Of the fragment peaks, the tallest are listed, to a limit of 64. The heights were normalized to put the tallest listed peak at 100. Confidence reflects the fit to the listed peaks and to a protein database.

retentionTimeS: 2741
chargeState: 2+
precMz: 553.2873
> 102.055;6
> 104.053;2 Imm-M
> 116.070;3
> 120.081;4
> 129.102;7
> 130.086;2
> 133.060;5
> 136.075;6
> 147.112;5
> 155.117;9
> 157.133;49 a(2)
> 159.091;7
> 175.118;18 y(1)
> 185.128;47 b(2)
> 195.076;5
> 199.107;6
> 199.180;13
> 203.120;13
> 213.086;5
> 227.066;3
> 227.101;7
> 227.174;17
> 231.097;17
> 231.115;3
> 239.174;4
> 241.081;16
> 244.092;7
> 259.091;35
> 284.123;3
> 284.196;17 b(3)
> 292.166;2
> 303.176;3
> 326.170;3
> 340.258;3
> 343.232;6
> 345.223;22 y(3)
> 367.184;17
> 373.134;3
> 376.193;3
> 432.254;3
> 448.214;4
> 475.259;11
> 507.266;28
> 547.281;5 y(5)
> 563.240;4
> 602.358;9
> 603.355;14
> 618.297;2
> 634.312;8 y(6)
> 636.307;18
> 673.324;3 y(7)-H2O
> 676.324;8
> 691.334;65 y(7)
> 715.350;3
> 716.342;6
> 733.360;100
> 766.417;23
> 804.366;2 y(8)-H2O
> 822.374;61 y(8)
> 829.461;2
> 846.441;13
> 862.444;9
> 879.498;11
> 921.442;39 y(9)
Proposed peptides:
1. AIVMGSSDGLR (prob. 0.99)
Molecular formula: C45H80N14O16S
Intensity explained: 40%
Source protein: ATP synthase subunit beta (atpD, Q9KNH5)
Species: Vibrio cholerae
Residues whose order the peaks leave open: A1-I2, S7-D8, G9-L10

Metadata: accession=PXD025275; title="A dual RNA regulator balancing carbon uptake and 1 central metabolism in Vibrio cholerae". Organism: Vibrio cholerae O1 biovar El Tor str. N16961. Sample details: material: cell lysate immunoprecipitate; genotype: wild type with SPA-tagged vcdP over-expression plasmid; treatment: anti-FLAG pull-down; medium: LB; time: mid-log phase. Protease for the digest: trypsin. Mass spectrometer Q Exactive Plus, fragmentation HCD.